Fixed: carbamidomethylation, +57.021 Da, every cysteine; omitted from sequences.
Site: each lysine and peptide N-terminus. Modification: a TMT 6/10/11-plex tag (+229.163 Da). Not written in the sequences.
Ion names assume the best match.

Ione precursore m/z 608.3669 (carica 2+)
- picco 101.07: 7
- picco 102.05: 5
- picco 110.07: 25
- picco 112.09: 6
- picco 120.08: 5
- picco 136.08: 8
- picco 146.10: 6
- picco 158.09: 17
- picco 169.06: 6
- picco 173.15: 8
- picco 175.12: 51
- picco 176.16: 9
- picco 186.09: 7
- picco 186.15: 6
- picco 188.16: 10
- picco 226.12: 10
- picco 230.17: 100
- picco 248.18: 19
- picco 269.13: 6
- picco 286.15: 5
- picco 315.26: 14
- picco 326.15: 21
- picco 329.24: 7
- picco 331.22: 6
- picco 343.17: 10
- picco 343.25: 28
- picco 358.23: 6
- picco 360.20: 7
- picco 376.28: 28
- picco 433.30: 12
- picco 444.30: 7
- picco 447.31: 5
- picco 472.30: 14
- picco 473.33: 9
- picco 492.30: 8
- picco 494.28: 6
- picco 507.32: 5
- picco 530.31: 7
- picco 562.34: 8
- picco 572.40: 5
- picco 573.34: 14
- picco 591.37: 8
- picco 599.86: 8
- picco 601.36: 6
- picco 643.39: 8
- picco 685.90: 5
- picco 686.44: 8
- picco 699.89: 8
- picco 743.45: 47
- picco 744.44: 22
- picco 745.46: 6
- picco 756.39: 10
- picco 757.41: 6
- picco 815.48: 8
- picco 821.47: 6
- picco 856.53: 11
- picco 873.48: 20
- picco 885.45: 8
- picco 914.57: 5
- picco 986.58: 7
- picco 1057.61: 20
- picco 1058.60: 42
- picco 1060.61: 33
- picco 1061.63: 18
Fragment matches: 175.12 [y(1)]; 360.20 [y(3)]; 530.31 [y(5)]; 643.39 [y(6)]; 744.44 [y(7)]; 873.48 [y(8)]; 343.25 [b(1)]; 472.30 [b(2)]; 573.34 [b(3)]; 743.45 [b(5)]; 856.53 [b(6)]; 158.09 [y(1)-NH3]; 286.15 [y(2)-NH3]; 343.17 [y(3)-NH3]; 315.26 [a(1)]; 444.30 [a(2)]; 101.07 [Q immonium]; 102.05 [E immonium]; 112.09 [R-NH3 immonium]; 230.17 [cleaved tag]
Leading candidate: LETLGIGQR
Est. probability: 0.99
PTMs: only the fixed ones; Formula: C50[13C]4H95N14[15N]O16; Precursor mass error: +0.6 ppm; Bonds covered: 7 of 8; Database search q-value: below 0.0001; Species: Rattus norvegicus; Neutral mass: 1214.719 Da; Residues whose order the peaks leave open: G7-Q8

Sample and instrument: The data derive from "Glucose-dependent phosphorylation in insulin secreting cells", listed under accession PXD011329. Derived from Rattus norvegicus. Recorded for this sample: strain: INS-1E; material: cell lysate; medium: Krebs-Ringer bicarbonate HEPES buffer; multiplexed conditions: high glucose 16.7 mM and low glucose 2.5 mM at 5, 30 and 60 min. Digestion enzyme: trypsin. The spectra were recorded on LTQ Orbitrap Elite.